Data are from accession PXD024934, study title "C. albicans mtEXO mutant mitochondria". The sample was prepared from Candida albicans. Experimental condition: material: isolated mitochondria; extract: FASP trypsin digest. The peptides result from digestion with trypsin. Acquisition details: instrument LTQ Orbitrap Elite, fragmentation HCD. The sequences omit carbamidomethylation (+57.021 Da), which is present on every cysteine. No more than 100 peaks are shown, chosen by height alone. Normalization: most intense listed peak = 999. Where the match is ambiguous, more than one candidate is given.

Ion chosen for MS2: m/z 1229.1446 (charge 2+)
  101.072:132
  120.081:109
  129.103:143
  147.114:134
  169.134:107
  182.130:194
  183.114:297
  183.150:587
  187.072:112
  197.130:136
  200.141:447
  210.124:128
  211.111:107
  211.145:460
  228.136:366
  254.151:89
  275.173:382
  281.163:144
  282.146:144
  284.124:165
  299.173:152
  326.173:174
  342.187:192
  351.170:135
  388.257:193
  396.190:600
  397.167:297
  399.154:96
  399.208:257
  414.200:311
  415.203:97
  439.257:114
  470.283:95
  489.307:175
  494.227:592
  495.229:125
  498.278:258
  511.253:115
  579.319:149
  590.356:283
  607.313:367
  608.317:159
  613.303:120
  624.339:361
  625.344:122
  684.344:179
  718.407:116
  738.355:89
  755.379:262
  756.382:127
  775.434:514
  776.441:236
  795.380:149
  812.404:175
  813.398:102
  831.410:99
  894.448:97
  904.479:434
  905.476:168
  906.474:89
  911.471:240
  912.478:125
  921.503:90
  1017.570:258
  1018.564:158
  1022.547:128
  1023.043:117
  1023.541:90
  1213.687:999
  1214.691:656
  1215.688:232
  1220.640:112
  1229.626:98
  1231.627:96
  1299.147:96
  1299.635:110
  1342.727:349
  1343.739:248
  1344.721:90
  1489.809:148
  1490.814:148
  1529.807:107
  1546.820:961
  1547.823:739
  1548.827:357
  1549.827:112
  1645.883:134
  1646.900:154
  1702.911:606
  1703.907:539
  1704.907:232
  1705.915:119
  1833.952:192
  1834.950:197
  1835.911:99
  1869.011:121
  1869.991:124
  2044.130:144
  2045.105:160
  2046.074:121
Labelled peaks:
* 147.11 = y1
* 275.17 = y3
* 388.26 = y4
* 489.31 = y5
* 590.36 = y6
* 718.41 = y7
* 775.43 = y8
* 904.48 = y9
* 1017.57 = y10
* 1213.69 = y12
* 1342.73 = y13
* 1489.81 = y14
* 1546.82 = y15
* 1645.88 = y16
* 1702.91 = y17
* 1833.95 = y18
* 1022.55 = y20²⁺
* 228.14 = b2
* 299.17 = b3
* 414.20 = b4
* 511.25 = b5
* 624.34 = b6
* 755.38 = b7
* 812.40 = b8
* 911.47 = b9
* 129.10 = y1-H2O
* 1529.81 = y15-NH3
* 210.12 = b2-H2O
* 211.11 = b2-NH3
* 281.16 = b3-H2O
* 282.15 = b3-NH3
* 396.19 = b4-H2O
* 494.23 = b5-NH3
* 607.31 = b6-NH3
* 738.36 = b7-NH3
* 795.38 = b8-NH3
* 894.45 = b9-NH3
* 101.07 = a1
* 200.14 = a2
* 1220.64 = precursor-NH3²⁺
* 169.13 = int(PV-CO)
* 183.15 = int(PL-CO)
* 187.07 = int(AD)
* 197.13 = int(PV)
* 211.15 = int(PL)
* 284.12 = int(ADP)
* 326.17 = int(DPL)
* 342.19 = int(PLM)
* 399.21 = int(PLMG)
* 439.26 = int(EPVI)
* 498.28 = int(PLMGV)
* 120.08 = F immonium
* 415.20 = b4 isotope
* 495.23 = b5-NH3 isotope
* 608.32 = b6-NH3 isotope
* 625.34 = b6 isotope
* 756.38 = b7 isotope
* 776.44 = y8 isotope
* 905.48 = y9 isotope
* 906.47 = y9 2nd isotope
* 912.48 = b9 isotope
* 1018.56 = y10 isotope
* 1023.04 = y20²⁺ isotope
* 1023.54 = y20²⁺ 2nd isotope
* 1214.69 = y12 isotope
* 1215.69 = y12 2nd isotope
* 1343.74 = y13 isotope
* 1490.81 = y14 isotope
* 1547.82 = y15 isotope
* 1548.83 = y15 2nd isotope
* 1549.83 = y15 3rd isotope
* 1646.90 = y16 isotope
* 1703.91 = y17 isotope
* 1704.91 = y17 2nd isotope
* 1705.92 = y17 3rd isotope
* 1834.95 = y18 isotope
Possible identities:
* QVADPLMGVGFEPVIEGQTTIGAK - confident
Mass error: +5.1 ppm
Bond coverage: 20 of 23
Order not fixed by the main ion series: Q1-V2, P13-V14, G22-A23